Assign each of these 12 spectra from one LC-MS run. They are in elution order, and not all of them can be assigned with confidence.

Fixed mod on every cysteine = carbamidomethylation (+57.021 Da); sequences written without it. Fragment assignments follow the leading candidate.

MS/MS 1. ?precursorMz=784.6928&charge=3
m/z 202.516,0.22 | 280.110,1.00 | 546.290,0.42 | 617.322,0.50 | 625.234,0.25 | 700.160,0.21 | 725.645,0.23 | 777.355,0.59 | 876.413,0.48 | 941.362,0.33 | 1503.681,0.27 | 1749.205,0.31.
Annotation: {"546.29": "y6", "617.32": "y7", "777.36": "y8", "876.41": "y9", "1503.68": "y15", "280.11": "a2"}
Peptide call: CFPSAFHDDGNILVCAPTGSGK at M+2
How sure: 55%
Other candidates: CFPSAFHDDGN[Deamidated]ILVCAPTGSGK at M+1 (prob. 5%)
Measured neutral mass: 2351.057 Da (M+2 peak)

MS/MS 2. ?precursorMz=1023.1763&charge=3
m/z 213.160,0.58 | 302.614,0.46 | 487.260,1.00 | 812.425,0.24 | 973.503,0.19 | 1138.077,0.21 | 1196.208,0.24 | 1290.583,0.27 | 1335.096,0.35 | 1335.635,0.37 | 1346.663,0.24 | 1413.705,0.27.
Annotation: {"487.26": "y4", "812.43": "y7", "213.16": "b2"}
Peptide call: VLVSPASGHQLNQHYLDTM[Oxidation]FPLDPTNR at M+1
How sure: 55%
Measured neutral mass: 3066.507 Da (M+1 peak)

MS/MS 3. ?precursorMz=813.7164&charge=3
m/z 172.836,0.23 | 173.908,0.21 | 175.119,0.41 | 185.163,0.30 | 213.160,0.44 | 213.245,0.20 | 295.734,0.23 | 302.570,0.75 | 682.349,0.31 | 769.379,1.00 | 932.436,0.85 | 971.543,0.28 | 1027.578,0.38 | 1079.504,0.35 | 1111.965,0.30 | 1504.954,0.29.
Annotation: {"175.12": "y1", "682.35": "y6", "769.38": "y7", "932.44": "y8", "1079.50": "y9"}
Peptide call: VDSIKLDSAEDDAFYSSVYGTR at M+1
How sure: 60%
Measured neutral mass: 2438.127 Da (M+1 peak)

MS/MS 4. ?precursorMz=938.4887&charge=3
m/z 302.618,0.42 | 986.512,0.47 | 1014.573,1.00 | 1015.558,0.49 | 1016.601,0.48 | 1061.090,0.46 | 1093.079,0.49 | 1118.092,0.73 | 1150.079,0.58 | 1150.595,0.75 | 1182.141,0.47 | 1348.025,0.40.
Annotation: {"1014.57": "y9", "986.51": "y17++", "1093.08": "y20++", "1150.08": "y21++", "1118.09": "y21-CH4SO++"}
Peptide call: LGVDGANGGVDRPIVM[Oxidation]TEPIANLAYPR at M+2
How sure: 40%
Other candidates: LGVDGAN[Deamidated]GGVDRPIVM[Oxidation]TEPIANLAYPR at M+1 (prob. 15%)
Measured neutral mass: 2812.444 Da (M+2 peak)

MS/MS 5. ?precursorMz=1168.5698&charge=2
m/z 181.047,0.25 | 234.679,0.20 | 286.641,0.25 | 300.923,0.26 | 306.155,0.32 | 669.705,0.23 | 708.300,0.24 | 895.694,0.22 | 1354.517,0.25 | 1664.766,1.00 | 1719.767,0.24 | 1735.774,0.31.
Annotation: {"306.16": "y2", "1664.77": "y16", "1735.77": "y17"}
Peptide call: NSVISVAPSPTNNLFATGSGDMR at M+1
How sure: 55%
Measured neutral mass: 2335.125 Da (M+1 peak)

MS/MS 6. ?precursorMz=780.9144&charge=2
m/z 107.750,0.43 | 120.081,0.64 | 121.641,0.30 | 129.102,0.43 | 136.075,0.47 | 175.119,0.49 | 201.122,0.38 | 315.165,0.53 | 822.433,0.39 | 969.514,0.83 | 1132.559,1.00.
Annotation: {"175.12": "y1", "822.43": "y7", "969.51": "y8", "1132.56": "y9", "201.12": "b2", "315.17": "b3", "120.08": "imm. F", "136.08": "imm. Y"}
Peptide call: ISNLYFNYALVSR at M+1
How sure: 99%
Formula: C73H110N18O20
Measured neutral mass: 1559.814 Da (M+1 peak)
Residues whose order the peaks leave open: I1-S2, N7-S12

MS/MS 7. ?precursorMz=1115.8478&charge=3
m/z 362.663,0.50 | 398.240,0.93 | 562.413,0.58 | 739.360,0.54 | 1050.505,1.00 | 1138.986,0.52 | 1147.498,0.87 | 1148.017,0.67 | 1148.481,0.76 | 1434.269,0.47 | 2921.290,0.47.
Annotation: {"398.24": "y4", "1147.50": "y21++", "739.36": "b7", "1050.51": "b10", "1138.99": "y21-NH3++"}
Peptide call: LGEENPVDPVPPAPEDLCCIM[Oxidation]YTSGSTGPPK at M+2
How sure: 55%
Measured neutral mass: 3344.522 Da (M+2 peak)

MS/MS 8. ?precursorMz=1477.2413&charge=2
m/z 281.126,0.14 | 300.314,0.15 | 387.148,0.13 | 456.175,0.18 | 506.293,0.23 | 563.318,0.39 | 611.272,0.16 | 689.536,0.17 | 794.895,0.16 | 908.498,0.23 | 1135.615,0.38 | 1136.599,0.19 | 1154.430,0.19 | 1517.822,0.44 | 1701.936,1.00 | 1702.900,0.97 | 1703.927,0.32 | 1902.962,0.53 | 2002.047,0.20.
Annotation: {"506.29": "y4", "563.32": "y5", "908.50": "y8", "1135.62": "y10", "1517.82": "y14", "1701.94": "y16", "1902.96": "y18", "2002.05": "y19", "611.27": "b5-H2O", "387.15": "internal-QEE"}
Peptide call: ELQEESSFVSNPSPSVVVQTMLGPVYK at M+2
How sure: 90%
Formula: C131H207N31O44S
Measured neutral mass: 2952.468 Da (M+2 peak)
Residues whose order the peaks leave open: E1-F8, S10-N11, P12-S13, P14-V17, V18-Q19, T20-L22, P24-K27

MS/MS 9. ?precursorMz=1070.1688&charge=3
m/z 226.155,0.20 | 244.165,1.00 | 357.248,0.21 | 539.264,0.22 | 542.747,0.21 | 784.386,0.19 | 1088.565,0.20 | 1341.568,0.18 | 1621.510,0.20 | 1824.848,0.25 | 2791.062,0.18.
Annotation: {"244.17": "y2", "357.25": "y3", "1088.57": "y10", "784.39": "b6", "226.16": "y2-H2O", "539.26": "b4-NH3"}
Peptide call: QQIWLDLPEEEEDQSFMDSLNNTSIPK at M+2
How sure: 60%
Measured neutral mass: 3207.485 Da (M+2 peak)

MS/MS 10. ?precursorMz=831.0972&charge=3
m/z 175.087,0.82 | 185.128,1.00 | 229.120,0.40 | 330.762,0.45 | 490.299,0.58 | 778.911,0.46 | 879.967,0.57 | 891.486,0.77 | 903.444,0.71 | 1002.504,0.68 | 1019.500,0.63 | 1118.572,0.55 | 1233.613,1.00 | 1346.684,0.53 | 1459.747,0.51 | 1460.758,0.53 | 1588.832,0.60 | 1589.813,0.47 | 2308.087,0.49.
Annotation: {"490.30": "y4", "1019.50": "y8", "1118.57": "y9", "1233.61": "y10", "1346.68": "y11", "1588.83": "y13", "879.97": "y15++", "185.13": "b2", "1002.50": "y8-NH3", "229.12": "internal-VE"}
Peptide call: ALEGDFVAVELLDVDEVWSQKK at M+1
How sure: 90%
Formula: C113H176N26O37
Measured neutral mass: 2490.270 Da (M+1 peak)
Residues whose order the peaks leave open: A1-L2, E3-V7, A8-V9, E10-L11, D15-W18, S19-K22

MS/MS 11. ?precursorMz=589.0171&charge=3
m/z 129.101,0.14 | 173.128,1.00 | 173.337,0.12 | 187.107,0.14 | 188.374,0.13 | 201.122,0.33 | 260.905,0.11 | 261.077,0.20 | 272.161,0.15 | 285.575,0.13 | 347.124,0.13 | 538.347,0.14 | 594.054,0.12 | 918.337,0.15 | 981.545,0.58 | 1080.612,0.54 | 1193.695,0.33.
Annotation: {"538.35": "y4", "981.55": "y8", "1080.61": "y9", "1193.70": "y10", "201.12": "b2", "173.13": "a2", "187.11": "internal-SV", "272.16": "internal-LAS"}
Peptide call: TVLASVIVDSLQHLIR at M+1
How sure: 90%
Formula: C79H138N22O23
Measured neutral mass: 1764.029 Da (M+1 peak)
Residues whose order the peaks leave open: T1-V2, L3-V6, D9-Q12, H13-R16

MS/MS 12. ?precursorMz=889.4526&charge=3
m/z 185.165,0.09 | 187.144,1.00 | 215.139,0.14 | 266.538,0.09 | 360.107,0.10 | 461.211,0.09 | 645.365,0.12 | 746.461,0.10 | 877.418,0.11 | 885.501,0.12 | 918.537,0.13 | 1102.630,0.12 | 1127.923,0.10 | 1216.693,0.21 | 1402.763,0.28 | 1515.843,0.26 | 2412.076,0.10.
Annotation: {"918.54": "y9", "1102.63": "y11", "1216.69": "y12", "1402.76": "y13", "1515.84": "y14", "215.14": "b2", "187.14": "a2"}
Peptide call: TIDEDAYDNILWNALGDSLKASLK at M+1
How sure: 90%
Formula: C118H185N29O41
Measured neutral mass: 2665.336 Da (M+1 peak)
Residues whose order the peaks leave open: T1-I2, D3-I10, A14-L15, G16-K24

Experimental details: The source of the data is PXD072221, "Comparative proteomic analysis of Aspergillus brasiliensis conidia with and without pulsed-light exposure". Source species: Aspergillus brasiliensis CBS 101740. Experimental condition: strain: CBS 101740; material: conidia; treatment: untreated control; dose: 0 J/cm2. The digestion used trypsin. Run on Q Exactive HF.